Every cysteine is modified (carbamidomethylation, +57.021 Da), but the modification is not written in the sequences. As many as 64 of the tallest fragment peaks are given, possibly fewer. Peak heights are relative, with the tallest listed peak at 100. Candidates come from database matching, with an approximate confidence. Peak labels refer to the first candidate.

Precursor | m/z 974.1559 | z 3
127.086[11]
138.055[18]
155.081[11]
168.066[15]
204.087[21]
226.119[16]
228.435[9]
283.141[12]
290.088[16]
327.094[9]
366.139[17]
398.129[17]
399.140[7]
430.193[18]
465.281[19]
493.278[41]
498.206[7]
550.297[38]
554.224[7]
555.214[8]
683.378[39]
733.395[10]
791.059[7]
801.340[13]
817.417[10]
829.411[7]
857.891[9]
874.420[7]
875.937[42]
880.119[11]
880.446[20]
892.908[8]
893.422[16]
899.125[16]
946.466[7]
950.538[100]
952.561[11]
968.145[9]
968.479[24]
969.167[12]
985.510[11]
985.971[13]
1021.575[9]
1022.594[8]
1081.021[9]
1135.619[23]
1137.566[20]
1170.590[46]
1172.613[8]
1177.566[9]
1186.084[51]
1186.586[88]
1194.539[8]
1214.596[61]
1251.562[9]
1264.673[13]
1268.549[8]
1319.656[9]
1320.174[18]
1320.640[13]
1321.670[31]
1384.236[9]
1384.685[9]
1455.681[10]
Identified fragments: nothing assigned
Suggested sequence: unidentified
Precursor neutral mass: 2919.446 Da

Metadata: The sample was taken from Rattus norvegicus. Sample details: material: decellularized polycaprolactone fiber reinforced biotube. Digestion of the proteins employed trypsin. Which instrument and fragmentation? Orbitrap Fusion and HCD.